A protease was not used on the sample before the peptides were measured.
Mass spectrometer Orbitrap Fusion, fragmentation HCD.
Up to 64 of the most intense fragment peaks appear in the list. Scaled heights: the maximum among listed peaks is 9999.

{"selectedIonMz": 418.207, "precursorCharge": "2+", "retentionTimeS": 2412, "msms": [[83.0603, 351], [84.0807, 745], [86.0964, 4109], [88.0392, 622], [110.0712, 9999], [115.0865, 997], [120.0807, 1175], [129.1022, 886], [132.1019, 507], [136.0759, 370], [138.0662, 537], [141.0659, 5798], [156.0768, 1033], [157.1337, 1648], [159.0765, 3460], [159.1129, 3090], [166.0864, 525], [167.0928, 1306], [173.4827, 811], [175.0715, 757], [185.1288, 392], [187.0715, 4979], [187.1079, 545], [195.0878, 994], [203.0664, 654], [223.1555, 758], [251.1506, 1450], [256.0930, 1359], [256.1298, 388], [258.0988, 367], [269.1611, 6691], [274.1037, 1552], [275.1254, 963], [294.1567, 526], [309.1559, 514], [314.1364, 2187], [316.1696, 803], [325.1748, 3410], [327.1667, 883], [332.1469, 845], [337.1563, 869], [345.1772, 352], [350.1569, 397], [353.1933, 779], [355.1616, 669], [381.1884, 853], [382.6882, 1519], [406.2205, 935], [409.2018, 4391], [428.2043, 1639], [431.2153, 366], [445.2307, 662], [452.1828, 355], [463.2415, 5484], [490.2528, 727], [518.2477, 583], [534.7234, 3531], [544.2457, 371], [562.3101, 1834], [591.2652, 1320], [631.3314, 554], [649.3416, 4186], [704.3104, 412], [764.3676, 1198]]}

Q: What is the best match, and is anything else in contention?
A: ADSVGHHL
Chance of being right: 0.99

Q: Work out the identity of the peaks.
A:
| m/z | ion |
|---|---|
| 86.0964 | imm(L/I) |
| 88.0392 | imm(D) |
| 110.0712 | imm(H) |
| 132.1019 | y1 |
| 159.0765 | a2 |
| 159.1129 | internal-SV-CO |
| 167.0928 | internal-GH-CO |
| 175.0715 | internal-DS-CO |
| 187.0715 | b2 |
| 187.1079 | internal-SV |
| 195.0878 | internal-GH |
| 203.0664 | internal-DS |
| 251.1506 | y2-H2O |
| 256.0930 | b3-H2O |
| 269.1611 | y2 |
| 274.1037 | b3 |
| 275.1254 | b6-H2O++ |
| 294.1567 | internal-VGH |
| 316.1696 | y6-H2O++ |
| 325.1748 | y6++ |
| 332.1469 | internal-GHH |
| 355.1616 | b4-H2O |
| 381.1884 | internal-SVGH |
| 382.6882 | y7++ |
| 406.2205 | y3 |
| 409.2018 | parent-H2O++ |
| 431.2153 | internal-VGHH |
| 445.2307 | y4-H2O |
| 463.2415 | y4 |
| 562.3101 | y5 |
| 631.3314 | y6-H2O |
| 649.3416 | y6 |
| 704.3104 | b7 |
| 764.3676 | y7 |

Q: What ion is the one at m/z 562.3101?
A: Ion y5 is the peak at m/z 562.3101: the last 5 residues (VGHHL), charge 1+.

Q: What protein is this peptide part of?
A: Transportin-1 (TNPO1, Q92973), residues 557 to 564 (not unique: other genes encoding it, 1).

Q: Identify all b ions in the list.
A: b2, b3 and b7.

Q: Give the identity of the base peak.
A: m/z 110.0712 corresponds to imm(H), i.e. the immonium ion of histidine.